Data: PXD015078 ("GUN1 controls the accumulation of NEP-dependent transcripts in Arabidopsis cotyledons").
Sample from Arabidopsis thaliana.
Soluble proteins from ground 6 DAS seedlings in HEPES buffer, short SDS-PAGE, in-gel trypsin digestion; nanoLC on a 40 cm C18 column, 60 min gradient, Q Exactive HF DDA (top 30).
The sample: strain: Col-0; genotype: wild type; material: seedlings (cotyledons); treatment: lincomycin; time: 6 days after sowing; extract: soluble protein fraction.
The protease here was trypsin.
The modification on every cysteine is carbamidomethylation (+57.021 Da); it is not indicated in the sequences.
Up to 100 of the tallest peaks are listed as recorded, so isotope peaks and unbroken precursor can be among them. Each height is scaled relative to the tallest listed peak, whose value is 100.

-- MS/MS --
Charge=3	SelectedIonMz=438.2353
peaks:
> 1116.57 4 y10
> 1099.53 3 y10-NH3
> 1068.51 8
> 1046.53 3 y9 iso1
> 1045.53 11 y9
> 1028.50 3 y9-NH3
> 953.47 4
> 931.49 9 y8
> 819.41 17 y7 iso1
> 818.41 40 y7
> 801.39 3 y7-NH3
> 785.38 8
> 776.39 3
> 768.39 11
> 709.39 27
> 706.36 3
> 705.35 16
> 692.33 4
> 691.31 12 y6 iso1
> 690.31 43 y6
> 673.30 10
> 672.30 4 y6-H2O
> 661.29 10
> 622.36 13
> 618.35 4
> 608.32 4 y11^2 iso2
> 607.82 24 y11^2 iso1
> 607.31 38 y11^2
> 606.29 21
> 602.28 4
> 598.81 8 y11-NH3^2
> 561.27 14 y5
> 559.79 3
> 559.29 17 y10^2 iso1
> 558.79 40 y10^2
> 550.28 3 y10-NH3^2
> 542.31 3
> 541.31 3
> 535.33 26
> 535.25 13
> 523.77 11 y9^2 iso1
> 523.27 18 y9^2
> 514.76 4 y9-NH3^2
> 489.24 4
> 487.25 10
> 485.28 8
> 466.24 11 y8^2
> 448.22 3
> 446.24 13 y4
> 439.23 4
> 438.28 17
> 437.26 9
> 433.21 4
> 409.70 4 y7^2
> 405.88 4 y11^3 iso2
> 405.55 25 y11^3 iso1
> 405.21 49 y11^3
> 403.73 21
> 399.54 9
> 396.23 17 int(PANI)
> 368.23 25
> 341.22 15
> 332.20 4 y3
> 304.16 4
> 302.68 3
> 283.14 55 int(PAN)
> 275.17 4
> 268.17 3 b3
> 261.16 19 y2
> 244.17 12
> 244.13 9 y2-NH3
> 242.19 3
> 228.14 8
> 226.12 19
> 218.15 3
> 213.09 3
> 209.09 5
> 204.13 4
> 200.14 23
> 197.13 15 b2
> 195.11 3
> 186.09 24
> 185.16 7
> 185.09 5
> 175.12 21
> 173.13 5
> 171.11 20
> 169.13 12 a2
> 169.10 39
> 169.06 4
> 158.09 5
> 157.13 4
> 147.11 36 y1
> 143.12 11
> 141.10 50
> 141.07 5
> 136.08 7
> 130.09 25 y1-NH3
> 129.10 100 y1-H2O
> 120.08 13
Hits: {"VPANIKEDNANK": 0.99}
Modified residues: none
Matched intensity: 54%
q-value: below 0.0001
Observed mass: 1311.684 Da
Order not shown by the fragments: none